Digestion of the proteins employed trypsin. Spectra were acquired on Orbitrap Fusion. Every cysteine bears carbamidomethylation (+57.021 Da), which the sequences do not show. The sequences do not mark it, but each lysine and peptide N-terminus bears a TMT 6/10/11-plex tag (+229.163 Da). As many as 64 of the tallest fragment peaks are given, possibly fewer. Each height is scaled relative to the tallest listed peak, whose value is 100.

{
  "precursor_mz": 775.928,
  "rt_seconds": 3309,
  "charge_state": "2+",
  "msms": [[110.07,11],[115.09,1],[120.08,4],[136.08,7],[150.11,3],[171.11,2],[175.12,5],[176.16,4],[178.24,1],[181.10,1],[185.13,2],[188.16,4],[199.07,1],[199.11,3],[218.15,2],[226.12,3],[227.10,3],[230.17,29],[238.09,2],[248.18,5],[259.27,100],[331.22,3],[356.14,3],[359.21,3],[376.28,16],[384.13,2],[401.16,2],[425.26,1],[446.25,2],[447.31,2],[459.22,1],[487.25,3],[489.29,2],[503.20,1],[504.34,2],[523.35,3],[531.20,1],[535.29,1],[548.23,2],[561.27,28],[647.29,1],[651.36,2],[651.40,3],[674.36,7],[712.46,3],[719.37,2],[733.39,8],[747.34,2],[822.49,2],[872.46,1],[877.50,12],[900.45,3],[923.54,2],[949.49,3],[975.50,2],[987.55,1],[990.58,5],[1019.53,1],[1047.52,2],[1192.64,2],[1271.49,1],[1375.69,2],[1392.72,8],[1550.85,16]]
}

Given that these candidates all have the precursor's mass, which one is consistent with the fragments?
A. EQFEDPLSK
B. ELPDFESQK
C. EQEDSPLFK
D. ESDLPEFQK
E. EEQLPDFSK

The answer is D. Compare the matched b and y ions: 3 for A, 5 for B, 4 for C, 12 for D and 3 for E.

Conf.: 0.99
Peak identities:
* 120.08 = imm(F)
* 230.17 = tag ion
* 331.22 = a1
* 359.21 = b1
* 376.28 = y1
* 446.25 = b2
* 504.34 = y2
* 561.27 = b3
* 651.40 = y3
* 674.36 = b4
* 872.46 = a6
* 877.50 = y5
* 900.45 = b6
* 990.58 = y6
* 1019.53 = a7
* 1047.52 = b7
* 1192.64 = y8
* 1550.85 = precursor